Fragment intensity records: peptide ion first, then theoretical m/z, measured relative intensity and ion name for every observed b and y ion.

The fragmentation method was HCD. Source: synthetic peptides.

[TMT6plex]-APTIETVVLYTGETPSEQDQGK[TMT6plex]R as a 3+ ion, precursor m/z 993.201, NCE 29
(175.119 38) y1
(301.207 100) b1
(359.232 78) y4²⁺
(480.775 11) y6²⁺
(499.308 13) b3
(612.392 26) b4
(637.339 56) y9²⁺
(687.862 43) y10²⁺
(717.457 27) y4
(741.434 45) b5
(780.894 35) y12²⁺
(831.418 33) y13²⁺
(842.482 51) b6
(912.950 40) y14²⁺
(941.551 69) b7
(960.542 28) y6
(969.492 42) y15²⁺
(1019.026 25) y16²⁺
(1040.619 59) b8
(1153.703 53) b9
(1273.670 80) y9
(1316.766 18) b10
(1339.198 56) y22²⁺
(1374.718 32) y10
(1402.242 21) b22²⁺
(1560.781 34) y12
(1661.829 26) y13
(1824.893 19) y14

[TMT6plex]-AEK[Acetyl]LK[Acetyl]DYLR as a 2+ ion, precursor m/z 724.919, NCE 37
(175.119 74) y1
(288.203 7) y2
(301.207 24) b1
(430.250 23) b2
(442.276 9) b5²⁺
(451.266 100) y3
(499.790 10) b6²⁺
(566.293 6) y4
(600.355 25) b3
(713.440 23) b4
(736.399 5) y5
(849.483 5) y6
(883.545 9) b5
(998.572 40) b6
(1019.588 9) y7
(1148.631 8) y8
(1161.635 8) b7
(1274.719 6) b8

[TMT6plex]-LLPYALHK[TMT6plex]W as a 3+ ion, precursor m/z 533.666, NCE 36
(205.097 2) y1
(343.254 22) b1
(350.211 35) y3²⁺
(406.753 5) y4²⁺
(442.271 2) y5²⁺
(456.338 97) b2
(519.321 5) b7²⁺
(553.391 5) b3
(562.355 86) y2
(572.329 8) y7²⁺
(628.871 2) y8²⁺
(699.414 57) y3
(716.454 62) b4
(787.492 100) b5
(812.498 13) y4
(883.535 8) y5
(900.576 52) b6
(1046.599 4) y6
(1143.651 5) y7

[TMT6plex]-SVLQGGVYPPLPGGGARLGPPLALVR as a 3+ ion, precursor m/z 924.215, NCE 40
(175.119 66) y1
(274.187 6) y2
(317.202 76) b1
(387.271 7) y3
(416.271 82) b2
(458.309 6) y4
(529.355 59) b3
(571.393 2) y5
(610.385 2) y12²⁺
(638.896 2) y13²⁺
(657.413 41) b4
(667.407 3) y14²⁺
(668.445 4) y6
(714.435 20) b5
(715.933 29) y15²⁺
(765.498 17) y7
(771.456 100) b6
(821.002 12) y17²⁺
(822.520 26) y8
(869.528 82) y18²⁺
(870.525 96) b7
(935.604 23) y9
(951.060 25) y19²⁺
(1000.594 5) y20²⁺
(1003.573 4) b19²⁺
(1029.105 12) y21²⁺
(1033.588 59) b8
(1057.615 36) y22²⁺
(1121.645 22) y23²⁺
(1157.168 2) b22²⁺
(1178.187 25) y24²⁺
(1192.686 2) b23²⁺
(1227.721 10) y25²⁺
(1249.228 2) b24²⁺
(1298.762 8) b25²⁺
(1333.806 2) y14
(1340.778 4) b11
(1430.859 10) y15
(1640.996 3) y17
(1738.049 4) y18